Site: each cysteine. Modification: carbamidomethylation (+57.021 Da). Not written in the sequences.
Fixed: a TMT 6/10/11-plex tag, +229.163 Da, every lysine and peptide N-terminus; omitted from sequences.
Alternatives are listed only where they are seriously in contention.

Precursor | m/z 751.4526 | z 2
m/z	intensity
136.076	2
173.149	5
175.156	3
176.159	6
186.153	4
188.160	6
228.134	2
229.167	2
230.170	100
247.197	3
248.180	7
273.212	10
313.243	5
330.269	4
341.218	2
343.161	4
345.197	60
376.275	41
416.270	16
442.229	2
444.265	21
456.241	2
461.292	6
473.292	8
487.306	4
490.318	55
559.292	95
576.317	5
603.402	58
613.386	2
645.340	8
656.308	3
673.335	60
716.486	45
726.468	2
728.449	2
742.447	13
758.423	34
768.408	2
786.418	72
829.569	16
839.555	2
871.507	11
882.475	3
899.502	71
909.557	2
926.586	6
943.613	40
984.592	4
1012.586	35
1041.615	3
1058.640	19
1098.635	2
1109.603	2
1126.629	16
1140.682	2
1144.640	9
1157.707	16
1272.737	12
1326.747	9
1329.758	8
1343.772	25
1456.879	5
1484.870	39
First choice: DVDNLLLNK [99%]
Mods: only the fixed ones
Precursor mass error: -0.7 ppm
Share of listed intensity explained: 83%
Protein: 2-succinyl-5-enolpyruvyl-6-hydroxy-3-cyclohexene-1-carboxylate synthase (menD, Q99V50)
Position in protein: 395-403
Organism: Staphylococcus aureus
Observed mass: 1500.891 Da
Order taken from the database: none
Fragment annotation:
136.076	2	none
173.149	5	none
175.156	3	none
176.159	6	none
186.153	4	none
188.160	6	none
228.134	2	int(NL)
229.167	2	none
230.170	100	cleaved tag
247.197	3	none
248.180	7	none
273.212	10	none
313.243	5	none
330.269	4	none
341.218	2	int(NLL)
343.161	4	int(DNL)
345.197	60	b1
376.275	41	y1
416.270	16	a2
442.229	2	int(VDNL)
444.265	21	b2
456.241	2	none
461.292	6	none
473.292	8	y2-17
487.306	4	none
490.318	55	y2
559.292	95	b3
576.317	5	none
603.402	58	y3
613.386	2	none
645.340	8	a4
656.308	3	b4-17
673.335	60	b4
716.486	45	y4
726.468	2	none
728.449	2	none
742.447	13	prec-18^2
758.423	34	a5
768.408	2	b5-18
786.418	72	b5
829.569	16	y5
839.555	2	none
871.507	11	a6
882.475	3	b6-17
899.502	71	b6
909.557	2	none
926.586	6	y6-17
943.613	40	y6
984.592	4	a7
1012.586	35	b7
1041.615	3	y7-17
1058.640	19	y7
1098.635	2	a8
1109.603	2	b8-17
1126.629	16	b8
1140.682	2	y8-17
1144.640	9	none
1157.707	16	y8
1272.737	12	none
1326.747	9	none
1329.758	8	none
1343.772	25	none
1456.879	5	none
1484.870	39	none

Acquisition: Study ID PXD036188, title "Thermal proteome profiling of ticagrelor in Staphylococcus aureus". Origin (species): Staphylococcus aureus. Sample conditions: tmt mix: ticagrelor doses and temperatures (2D thermal proteome profiling). Digestion was done with trypsin. Instrument: Q Exactive.